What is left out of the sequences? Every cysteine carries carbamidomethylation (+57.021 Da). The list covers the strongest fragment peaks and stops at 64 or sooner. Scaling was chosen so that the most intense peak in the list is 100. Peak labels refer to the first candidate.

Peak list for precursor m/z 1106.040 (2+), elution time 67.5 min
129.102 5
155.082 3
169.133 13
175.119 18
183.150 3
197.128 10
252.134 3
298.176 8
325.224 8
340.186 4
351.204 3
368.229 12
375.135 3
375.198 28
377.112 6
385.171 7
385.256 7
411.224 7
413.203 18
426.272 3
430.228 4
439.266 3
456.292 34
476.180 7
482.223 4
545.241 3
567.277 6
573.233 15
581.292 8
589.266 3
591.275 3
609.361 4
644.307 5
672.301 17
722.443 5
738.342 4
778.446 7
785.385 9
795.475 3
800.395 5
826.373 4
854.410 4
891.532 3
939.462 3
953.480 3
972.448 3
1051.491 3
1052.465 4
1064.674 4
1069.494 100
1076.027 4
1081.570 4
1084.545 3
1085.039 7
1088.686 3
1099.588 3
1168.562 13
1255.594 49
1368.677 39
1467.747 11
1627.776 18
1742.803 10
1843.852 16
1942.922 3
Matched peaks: {"169.133": "PV-CO internal", "175.119": "y1", "197.128": "PV internal", "252.134": "b2-NH3", "298.176": "PVT internal", "351.204": "b3-NH3", "368.229": "b3", "375.135": "DCV internal", "375.198": "y3", "377.112": "TDC internal", "413.203": "PVTD internal", "476.180": "VTDC internal", "567.277": "b5-NH3", "573.233": "PVTDC internal", "591.275": "y5", "672.301": "PVTDCV internal", "738.342": "y6", "826.373": "b7-NH3", "939.462": "b8-NH3", "972.448": "y8", "1051.491": "y9-H2O", "1052.465": "y9-NH3", "1069.494": "y9", "1168.562": "y10", "1255.594": "y11", "1368.677": "y12", "1467.747": "y13", "1627.776": "y14", "1742.803": "y15", "1843.852": "y16", "1942.922": "y17"}
Likeliest peptide: [+43.0058]-KPVTDCVISVPSFFTDAER (confident, 99%)
Mods: carbamylation on the N-terminus; Chemical formula: C97H151N25O32S; Calculated mass: 2210.0678 Da; Explained intensity: 71%; Bonds covered: 14 of 18; Protein: Heat shock protein 105 kDa (HSPH1, Q92598); Species: Homo sapiens; Stretches of unproven order: K1-P2, S12-F13, T15-D16, A17-E18

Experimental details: The biological source of the sample is Homo sapiens. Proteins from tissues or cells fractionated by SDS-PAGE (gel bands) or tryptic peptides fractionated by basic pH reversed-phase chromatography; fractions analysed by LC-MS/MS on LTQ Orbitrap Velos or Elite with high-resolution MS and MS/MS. Sample conditions: clinical group: histologically normal; time: adult; material: CD4+ T cells; extract: basic reversed-phase peptide fractionation; method: basic reversed-phase fractionation, LTQ Orbitrap Elite; fraction: 15. Protease for the digest: trypsin. For these spectra the fragmentation method was HCD.